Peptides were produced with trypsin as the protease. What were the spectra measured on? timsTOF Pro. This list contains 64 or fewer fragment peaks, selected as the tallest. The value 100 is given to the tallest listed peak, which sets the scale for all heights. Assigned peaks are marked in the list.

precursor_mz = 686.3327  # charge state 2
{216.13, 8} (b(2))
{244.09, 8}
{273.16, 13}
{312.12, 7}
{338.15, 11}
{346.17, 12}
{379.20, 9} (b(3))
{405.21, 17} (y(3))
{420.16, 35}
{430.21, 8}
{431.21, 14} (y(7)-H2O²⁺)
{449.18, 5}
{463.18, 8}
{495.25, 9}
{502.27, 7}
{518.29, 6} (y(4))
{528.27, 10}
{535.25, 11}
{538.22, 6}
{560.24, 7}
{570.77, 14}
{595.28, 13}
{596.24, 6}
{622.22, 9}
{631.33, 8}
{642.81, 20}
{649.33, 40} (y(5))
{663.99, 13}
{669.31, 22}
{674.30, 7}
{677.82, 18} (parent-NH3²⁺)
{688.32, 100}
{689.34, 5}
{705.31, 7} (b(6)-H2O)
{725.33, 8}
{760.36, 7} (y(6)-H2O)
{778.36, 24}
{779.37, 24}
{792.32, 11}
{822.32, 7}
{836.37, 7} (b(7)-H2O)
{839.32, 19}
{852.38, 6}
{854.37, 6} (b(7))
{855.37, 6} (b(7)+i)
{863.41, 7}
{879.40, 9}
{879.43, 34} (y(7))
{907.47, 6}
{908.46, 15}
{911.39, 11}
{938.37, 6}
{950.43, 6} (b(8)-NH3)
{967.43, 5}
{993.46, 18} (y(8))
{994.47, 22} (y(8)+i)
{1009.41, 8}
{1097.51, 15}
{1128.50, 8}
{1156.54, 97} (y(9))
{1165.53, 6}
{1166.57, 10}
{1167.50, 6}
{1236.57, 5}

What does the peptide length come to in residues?
It contains 11 residues.

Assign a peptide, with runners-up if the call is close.
SKYNTEMIETR [confident]

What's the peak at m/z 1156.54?
m/z 1156.54 corresponds to y(9), i.e. the last 9 residues (YNTEMIETR), charge 1+.

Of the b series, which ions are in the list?
b2, b3 and b7.